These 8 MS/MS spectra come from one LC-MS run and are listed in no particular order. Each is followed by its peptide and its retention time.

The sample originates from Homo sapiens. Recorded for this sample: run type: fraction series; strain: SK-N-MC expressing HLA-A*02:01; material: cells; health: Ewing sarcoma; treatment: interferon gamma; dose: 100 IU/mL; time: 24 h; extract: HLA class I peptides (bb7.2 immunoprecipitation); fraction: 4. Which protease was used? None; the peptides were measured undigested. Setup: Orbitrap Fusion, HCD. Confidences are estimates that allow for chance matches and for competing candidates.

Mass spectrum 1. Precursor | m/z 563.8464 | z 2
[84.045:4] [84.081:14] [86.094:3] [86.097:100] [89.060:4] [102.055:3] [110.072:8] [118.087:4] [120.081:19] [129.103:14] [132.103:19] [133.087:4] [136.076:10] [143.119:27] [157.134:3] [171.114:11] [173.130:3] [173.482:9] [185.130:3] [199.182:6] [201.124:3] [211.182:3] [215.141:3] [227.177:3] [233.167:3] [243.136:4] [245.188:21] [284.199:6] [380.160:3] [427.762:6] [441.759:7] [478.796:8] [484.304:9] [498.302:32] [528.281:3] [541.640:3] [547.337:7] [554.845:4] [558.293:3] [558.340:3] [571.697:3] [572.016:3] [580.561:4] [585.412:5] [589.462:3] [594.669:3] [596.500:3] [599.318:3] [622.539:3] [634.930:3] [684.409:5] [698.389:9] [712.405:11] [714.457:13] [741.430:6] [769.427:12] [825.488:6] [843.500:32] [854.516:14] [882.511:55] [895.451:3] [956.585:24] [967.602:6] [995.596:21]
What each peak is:
m/z 132.103: y1 +L
m/z 245.188: y2 +L
m/z 585.412: y5 +RAL
m/z 714.457: y6 +E
m/z 843.500: y7 +E
m/z 956.585: y8 +L
m/z 478.796: y8++
m/z 171.114: b2 +GL
m/z 284.199: b3 +L
m/z 698.389: b6 +EER
m/z 769.427: b7 +A
m/z 882.511: b8 +L
m/z 441.759: b8++
m/z 995.596: b9 +L
m/z 498.302: b9++
m/z 227.177: y2-H2O
m/z 825.488: y7-H2O
m/z 143.119: a2
m/z 741.430: a7
m/z 854.516: a8
m/z 967.602: a9
m/z 554.845: p-H2O++
m/z 157.134: internal AL-CO
m/z 185.130: internal AL
m/z 215.141: internal LE-CO
m/z 243.136: internal LE
m/z 528.281: internal LEER
m/z 84.045: imm E-H2O
m/z 86.097: imm L/I
m/z 102.055: imm E
Rank 1: GLLEERALLL
Match confidence: 99%
Retention time: 87.0 min

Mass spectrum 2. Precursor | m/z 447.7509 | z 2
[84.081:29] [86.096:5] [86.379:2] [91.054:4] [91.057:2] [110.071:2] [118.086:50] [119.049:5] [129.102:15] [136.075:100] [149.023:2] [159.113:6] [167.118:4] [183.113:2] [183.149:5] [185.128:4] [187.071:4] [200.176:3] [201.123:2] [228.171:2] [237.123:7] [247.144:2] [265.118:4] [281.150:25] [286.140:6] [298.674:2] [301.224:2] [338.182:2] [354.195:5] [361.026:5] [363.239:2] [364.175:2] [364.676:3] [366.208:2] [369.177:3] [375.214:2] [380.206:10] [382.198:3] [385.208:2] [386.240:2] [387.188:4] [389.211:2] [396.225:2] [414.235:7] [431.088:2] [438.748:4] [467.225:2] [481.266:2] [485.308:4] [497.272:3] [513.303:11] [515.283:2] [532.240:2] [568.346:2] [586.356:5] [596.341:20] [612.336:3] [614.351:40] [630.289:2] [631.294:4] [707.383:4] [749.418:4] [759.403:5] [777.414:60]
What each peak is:
m/z 118.086: y1 +V
m/z 281.150: y2 +Y
m/z 382.198: y3 +T
m/z 481.266: y4 +V
m/z 228.171: b2 +KV
m/z 414.235: b4 +GE
m/z 513.303: b5 +V
m/z 614.351: b6 +T
m/z 777.414: b7 +Y
m/z 389.211: b7++
m/z 396.225: b4-H2O
m/z 596.341: b6-H2O
m/z 298.674: b6-H2O++
m/z 759.403: b7-H2O
m/z 380.206: b7-H2O++
m/z 200.176: a2
m/z 386.240: a4
m/z 485.308: a5
m/z 586.356: a6
m/z 749.418: a7
m/z 438.748: p-H2O++
m/z 183.113: internal VT-H2O
m/z 187.071: internal GE
m/z 201.123: internal VT
m/z 237.123: internal TY-CO
m/z 265.118: internal TY
m/z 286.140: internal VGE
m/z 385.208: internal VGEV
m/z 387.188: internal GEVT
m/z 84.081: imm K-NH3
m/z 136.075: imm Y
Rank 1: KVGEVTYV
Match confidence: 99%
Retention time: 41.0 min

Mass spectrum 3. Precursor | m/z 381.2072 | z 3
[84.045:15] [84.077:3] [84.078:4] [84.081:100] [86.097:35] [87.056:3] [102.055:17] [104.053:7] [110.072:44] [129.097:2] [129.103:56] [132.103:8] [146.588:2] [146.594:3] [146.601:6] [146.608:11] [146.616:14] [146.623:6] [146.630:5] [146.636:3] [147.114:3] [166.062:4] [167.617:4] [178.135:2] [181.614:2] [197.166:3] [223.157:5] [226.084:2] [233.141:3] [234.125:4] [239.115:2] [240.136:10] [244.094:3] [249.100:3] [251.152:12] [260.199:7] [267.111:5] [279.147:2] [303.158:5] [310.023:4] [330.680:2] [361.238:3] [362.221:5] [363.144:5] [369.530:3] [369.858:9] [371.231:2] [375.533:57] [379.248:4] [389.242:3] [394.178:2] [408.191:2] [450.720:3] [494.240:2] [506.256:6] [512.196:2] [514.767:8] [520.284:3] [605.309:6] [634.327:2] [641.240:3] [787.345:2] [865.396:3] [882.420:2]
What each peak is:
m/z 132.103: y1 +L
m/z 260.199: y2 +K
m/z 389.242: y3 +E
m/z 520.284: y4 +M
m/z 634.327: y5 +N
m/z 450.720: y7++ +HE
m/z 379.248: b3 +KLH
m/z 882.420: b7
m/z 371.231: y3-H2O
m/z 361.238: b3-H2O
m/z 362.221: b3-NH3
m/z 181.614: b3-NH3++
m/z 605.309: b5-NH3
m/z 303.158: b5-NH3++
m/z 865.396: b7-NH3
m/z 375.533: p-NH3+++
m/z 494.240: internal LHEN
m/z 512.196: internal HENM
m/z 84.045: imm E-H2O
m/z 84.081: imm K-NH3
m/z 86.097: imm L/I
m/z 87.056: imm N
m/z 102.055: imm E
m/z 104.053: imm M
m/z 110.072: imm H
Rank 1: KLHENMEKL
Match confidence: 99%
Retention time: 27.7 min

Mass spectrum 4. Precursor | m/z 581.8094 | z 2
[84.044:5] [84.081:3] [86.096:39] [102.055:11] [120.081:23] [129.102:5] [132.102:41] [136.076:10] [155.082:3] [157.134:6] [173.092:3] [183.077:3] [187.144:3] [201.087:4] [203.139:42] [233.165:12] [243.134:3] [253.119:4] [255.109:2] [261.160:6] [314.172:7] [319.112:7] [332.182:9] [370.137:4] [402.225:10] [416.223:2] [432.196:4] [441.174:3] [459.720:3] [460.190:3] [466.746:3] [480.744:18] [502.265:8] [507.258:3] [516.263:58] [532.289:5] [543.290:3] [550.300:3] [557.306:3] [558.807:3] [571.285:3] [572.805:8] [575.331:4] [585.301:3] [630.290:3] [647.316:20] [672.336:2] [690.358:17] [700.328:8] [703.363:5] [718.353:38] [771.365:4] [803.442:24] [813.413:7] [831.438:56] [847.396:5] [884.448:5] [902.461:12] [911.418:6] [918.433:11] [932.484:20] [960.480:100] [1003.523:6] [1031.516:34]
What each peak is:
m/z 132.102: y1 +L
m/z 203.139: y2 +A
m/z 332.182: y3 +E
m/z 902.461: y8
m/z 261.160: b2 +FL
m/z 532.289: b4 +DR
m/z 647.316: b5 +D
m/z 718.353: b6 +A
m/z 831.438: b7 +I
m/z 416.223: b7++
m/z 960.480: b8 +E
m/z 480.744: b8++
m/z 1031.516: b9 +A
m/z 516.263: b9++
m/z 314.172: y3-H2O
m/z 884.448: y8-H2O
m/z 630.290: b5-NH3
m/z 507.258: b9-H2O++
m/z 233.165: a2
m/z 690.358: a6
m/z 803.442: a7
m/z 932.484: a8
m/z 1003.523: a9
m/z 572.805: p-H2O++
m/z 173.092: internal EA-CO
m/z 183.077: internal EA-H2O
m/z 201.087: internal EA
m/z 243.134: internal IE
m/z 84.044: imm E-H2O
m/z 86.096: imm L/I
m/z 102.055: imm E
m/z 120.081: imm F
Rank 1: FLDRDAIEAL
Match confidence: 99%
Retention time: 75.0 min

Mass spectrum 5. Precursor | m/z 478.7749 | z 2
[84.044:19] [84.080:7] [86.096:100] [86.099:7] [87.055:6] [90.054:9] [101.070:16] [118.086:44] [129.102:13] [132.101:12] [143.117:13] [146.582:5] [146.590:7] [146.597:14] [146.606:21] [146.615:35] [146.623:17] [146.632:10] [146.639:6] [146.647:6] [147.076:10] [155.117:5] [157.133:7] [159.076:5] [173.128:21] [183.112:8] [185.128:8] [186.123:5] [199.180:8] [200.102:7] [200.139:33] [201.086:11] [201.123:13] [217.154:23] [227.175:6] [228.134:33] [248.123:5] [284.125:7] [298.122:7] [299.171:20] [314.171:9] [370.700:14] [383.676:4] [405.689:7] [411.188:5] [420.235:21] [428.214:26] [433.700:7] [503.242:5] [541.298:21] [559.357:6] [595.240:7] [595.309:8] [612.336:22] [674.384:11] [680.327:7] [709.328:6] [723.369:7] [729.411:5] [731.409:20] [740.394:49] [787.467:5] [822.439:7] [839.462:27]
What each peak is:
m/z 118.086: y1 +V
m/z 217.154: y2 +V
m/z 729.411: y7
m/z 228.134: b2 +NL
m/z 299.171: b3 +A
m/z 428.214: b4 +E
m/z 541.298: b5 +I
m/z 612.336: b6 +A
m/z 740.394: b7 +Q
m/z 839.462: b8 +V
m/z 411.188: b4-NH3
m/z 595.309: b6-NH3
m/z 723.369: b7-NH3
m/z 822.439: b8-NH3
m/z 87.055: a1
m/z 200.139: a2
m/z 157.133: internal LA-CO
m/z 185.128: internal LA
m/z 200.102: internal AQ
m/z 201.086: internal AE
m/z 314.171: internal LAE
m/z 84.044: imm E-H2O
m/z 86.096: imm L/I
m/z 101.070: imm Q
Rank 1: NLAEIAQVV
Match confidence: 99%
Retention time: 84.7 min

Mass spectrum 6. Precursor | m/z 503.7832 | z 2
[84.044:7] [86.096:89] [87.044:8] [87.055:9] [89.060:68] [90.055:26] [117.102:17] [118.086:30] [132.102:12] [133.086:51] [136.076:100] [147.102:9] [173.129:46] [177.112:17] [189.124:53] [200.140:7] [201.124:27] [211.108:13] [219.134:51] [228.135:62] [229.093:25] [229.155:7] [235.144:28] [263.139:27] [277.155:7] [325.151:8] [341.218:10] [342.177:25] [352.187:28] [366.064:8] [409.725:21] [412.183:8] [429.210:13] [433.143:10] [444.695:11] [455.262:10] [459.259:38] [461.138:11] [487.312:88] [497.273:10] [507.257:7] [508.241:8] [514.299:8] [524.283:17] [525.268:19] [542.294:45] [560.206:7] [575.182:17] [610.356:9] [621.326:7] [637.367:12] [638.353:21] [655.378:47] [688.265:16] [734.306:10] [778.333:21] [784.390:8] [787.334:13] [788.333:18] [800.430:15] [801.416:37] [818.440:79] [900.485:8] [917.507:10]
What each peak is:
m/z 90.055: y1 +A
m/z 189.124: y2 +V
m/z 352.187: y3 +Y
m/z 201.124: b2 +SL
m/z 429.210: b4 +NN
m/z 542.294: b5 +L
m/z 655.378: b6 +I
m/z 818.440: b7 +Y
m/z 917.507: b8 +V
m/z 412.183: b4-NH3
m/z 524.283: b5-H2O
m/z 525.268: b5-NH3
m/z 637.367: b6-H2O
m/z 638.353: b6-NH3
m/z 800.430: b7-H2O
m/z 801.416: b7-NH3
m/z 900.485: b8-NH3
m/z 173.129: a2
m/z 514.299: a5
m/z 200.140: internal LN-CO
m/z 228.135: internal LN
m/z 229.093: internal NN
m/z 235.144: internal YV-CO
m/z 263.139: internal YV
m/z 277.155: internal IY
m/z 341.218: internal NLI
m/z 342.177: internal LNN
m/z 455.262: internal LNNL
m/z 86.096: imm L/I
m/z 87.055: imm N
m/z 136.076: imm Y
Rank 1: SLNNLIYVA
Match confidence: 98%
Retention time: 86.2 min

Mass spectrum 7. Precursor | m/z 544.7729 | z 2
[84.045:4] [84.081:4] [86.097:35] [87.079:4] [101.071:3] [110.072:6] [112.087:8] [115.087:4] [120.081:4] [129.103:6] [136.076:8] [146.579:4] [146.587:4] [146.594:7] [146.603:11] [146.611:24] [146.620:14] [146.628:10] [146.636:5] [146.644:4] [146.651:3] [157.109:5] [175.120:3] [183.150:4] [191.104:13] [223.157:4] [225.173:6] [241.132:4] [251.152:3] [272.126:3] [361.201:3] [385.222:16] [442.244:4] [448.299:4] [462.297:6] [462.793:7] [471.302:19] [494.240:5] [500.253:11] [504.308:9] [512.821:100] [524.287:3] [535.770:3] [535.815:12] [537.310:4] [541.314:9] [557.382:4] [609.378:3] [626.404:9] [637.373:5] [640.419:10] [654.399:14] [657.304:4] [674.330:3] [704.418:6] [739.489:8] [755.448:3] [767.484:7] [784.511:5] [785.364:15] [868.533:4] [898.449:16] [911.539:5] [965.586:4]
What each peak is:
m/z 191.104: y2 +TA
m/z 251.152: b2 +HI
m/z 494.240: b4 +QD
m/z 657.304: b5 +Y
m/z 785.364: b6 +Q
m/z 898.449: b7 +I
m/z 500.253: b8++ +T
m/z 361.201: b3-H2O
m/z 223.157: a2
m/z 535.770: p-H2O++
m/z 84.045: imm Q-NH3
m/z 86.097: imm L/I
m/z 101.071: imm Q
m/z 110.072: imm H
m/z 136.076: imm Y
Rank 1: HIQDYQITA
Match confidence: 99%
Likely interfering peptide: RIDGVLIRM[+15.9949] (2+, m/z 544.82): b3 385.222, b4 442.244, b5 541.314, b6 654.399, y6 704.418, b7 767.484
Retention time: 45.4 min

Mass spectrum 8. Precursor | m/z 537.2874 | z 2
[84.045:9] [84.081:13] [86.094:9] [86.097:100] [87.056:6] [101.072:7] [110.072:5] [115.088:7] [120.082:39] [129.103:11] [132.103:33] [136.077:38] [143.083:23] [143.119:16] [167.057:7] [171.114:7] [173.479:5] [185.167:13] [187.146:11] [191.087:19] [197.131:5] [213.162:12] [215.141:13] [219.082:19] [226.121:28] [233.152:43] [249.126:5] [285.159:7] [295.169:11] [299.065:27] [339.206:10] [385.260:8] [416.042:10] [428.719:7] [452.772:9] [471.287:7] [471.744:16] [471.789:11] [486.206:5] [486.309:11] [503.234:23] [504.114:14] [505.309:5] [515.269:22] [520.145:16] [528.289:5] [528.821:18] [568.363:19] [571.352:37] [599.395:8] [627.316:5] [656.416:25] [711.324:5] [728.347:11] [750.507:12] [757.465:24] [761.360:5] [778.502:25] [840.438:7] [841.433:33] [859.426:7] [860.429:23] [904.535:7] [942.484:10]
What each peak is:
m/z 132.103: y1 +L
m/z 233.152: y2 +T
m/z 571.352: y5 +PQI
m/z 219.082: b2 +SM
m/z 503.234: b5 +LGN
m/z 728.347: b7 +PQ
m/z 841.433: b8 +I
m/z 942.484: b9 +T
m/z 215.141: y2-H2O
m/z 486.206: b5-NH3
m/z 711.324: b7-NH3
m/z 191.087: a2
m/z 528.289: p-H2O++
m/z 285.159: internal LGN
m/z 339.206: internal PQI
m/z 84.045: imm Q-NH3
m/z 86.097: imm L/I
m/z 87.056: imm N
m/z 101.072: imm Q
Rank 1: SMLGNPQITL
Match confidence: 99%
Likely interfering peptide: GLFTGLTPRL (2+, m/z 537.82): b2 171.114, y3 385.260, y4 486.309, y5 599.395, y6 656.416, y7 757.465, y8 904.535
Retention time: 85.2 min